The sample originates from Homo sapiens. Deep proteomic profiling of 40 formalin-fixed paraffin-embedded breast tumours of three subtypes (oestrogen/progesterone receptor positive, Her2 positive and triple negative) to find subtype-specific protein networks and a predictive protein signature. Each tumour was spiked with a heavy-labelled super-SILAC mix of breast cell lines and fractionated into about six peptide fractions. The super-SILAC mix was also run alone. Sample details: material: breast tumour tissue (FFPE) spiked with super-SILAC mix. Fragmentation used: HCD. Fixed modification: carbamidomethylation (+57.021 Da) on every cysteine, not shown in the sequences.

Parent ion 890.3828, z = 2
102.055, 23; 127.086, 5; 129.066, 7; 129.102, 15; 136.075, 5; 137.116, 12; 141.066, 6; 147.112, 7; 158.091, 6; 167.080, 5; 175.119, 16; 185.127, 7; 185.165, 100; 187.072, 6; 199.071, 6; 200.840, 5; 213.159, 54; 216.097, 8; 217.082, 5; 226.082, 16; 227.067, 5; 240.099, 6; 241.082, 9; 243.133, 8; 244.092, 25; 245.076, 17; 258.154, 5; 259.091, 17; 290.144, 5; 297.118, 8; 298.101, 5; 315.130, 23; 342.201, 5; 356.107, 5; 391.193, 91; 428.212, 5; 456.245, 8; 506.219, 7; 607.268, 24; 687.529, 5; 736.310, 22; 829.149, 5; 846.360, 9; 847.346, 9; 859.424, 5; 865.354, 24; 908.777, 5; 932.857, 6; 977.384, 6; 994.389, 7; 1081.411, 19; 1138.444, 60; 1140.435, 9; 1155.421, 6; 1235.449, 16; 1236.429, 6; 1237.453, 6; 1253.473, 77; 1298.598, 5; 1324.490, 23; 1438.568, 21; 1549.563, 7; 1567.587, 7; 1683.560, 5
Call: VIENADGSEEETDTRD
Estimated confidence: 99%
Mods: none | Calculated monoisotopic mass: 1778.7442 Da | Bonds covered: 13 of 15 | Organism: Homo sapiens | Residues the ladder does not order: V1-I2, R15-D16
Matched peaks: 290.144 (y2), 391.193 (y3), 506.219 (y4), 607.268 (y5), 736.310 (y6), 865.354 (y7), 994.389 (y8), 1081.411 (y9), 1138.444 (y10), 1253.473 (y11), 1324.490 (y12), 1438.568 (y13), 1567.587 (y14), 213.159 (b2), 342.201 (b3), 456.245 (b4), 847.346 (y7-H2O), 1235.449 (y11-H2O), 1236.429 (y11-NH3), 1549.563 (y14-H2O), 185.165 (a2), 187.072 (internal AD), 199.071 (internal SE-H2O), 216.097 (internal EN-CO), 217.082 (internal SE), 226.082 (internal EN-H2O), 241.082 (internal EE-H2O), 243.133 (internal IE), 244.092 (internal EN), 258.154 (internal TR), 259.091 (internal EE), 297.118 (internal ENA-H2O), 315.130 (internal ENA), 428.212 (internal IENA), 102.055 (immonium E)